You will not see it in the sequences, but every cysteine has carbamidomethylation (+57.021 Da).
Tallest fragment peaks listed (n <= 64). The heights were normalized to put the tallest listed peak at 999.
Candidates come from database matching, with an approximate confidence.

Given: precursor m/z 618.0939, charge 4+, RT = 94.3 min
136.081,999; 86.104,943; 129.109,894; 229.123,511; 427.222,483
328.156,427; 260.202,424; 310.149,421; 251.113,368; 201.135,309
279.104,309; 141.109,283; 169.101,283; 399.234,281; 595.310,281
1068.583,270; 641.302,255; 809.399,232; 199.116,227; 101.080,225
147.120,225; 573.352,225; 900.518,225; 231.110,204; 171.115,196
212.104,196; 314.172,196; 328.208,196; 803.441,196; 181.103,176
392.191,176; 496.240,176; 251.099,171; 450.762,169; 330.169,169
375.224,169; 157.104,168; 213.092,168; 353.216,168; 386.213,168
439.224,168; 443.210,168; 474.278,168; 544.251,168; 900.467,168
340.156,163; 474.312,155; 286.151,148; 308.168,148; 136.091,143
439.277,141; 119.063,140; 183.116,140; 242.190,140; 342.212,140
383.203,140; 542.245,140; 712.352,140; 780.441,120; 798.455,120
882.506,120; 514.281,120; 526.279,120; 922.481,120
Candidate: GVQTLLDAVIDYLPAPTEVVDIK (probable)
Formula: C113H185N25O36 | Precursor error: +2.1 ppm | Share of listed intensity explained: 18% | Bonds covered: 10 of 22 | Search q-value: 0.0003 | Species: Helicobacter pylori | Precursor neutral mass: 2468.346 Da | Order taken from the database: G1-V2, Q3-T4, L5-A8, V9-L13, P14-A15, T17-E18, I22-K23
Peak identities: 157.10: b2 | 242.19: y2-H2O | 260.20: y2 | 375.22: y3 | 386.21: b4 | 450.76: y8++ | 474.28: y4 | 526.28: y10-NH3++ | 573.35: y5 | 780.44: b8-H2O | 798.46: b8 | 803.44: y7 | 882.51: y8-H2O | 900.52: y8 | 1068.58: y10

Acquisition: Recorded for this sample: organism: Helicobacter pylori. Protease for the digest: trypsin.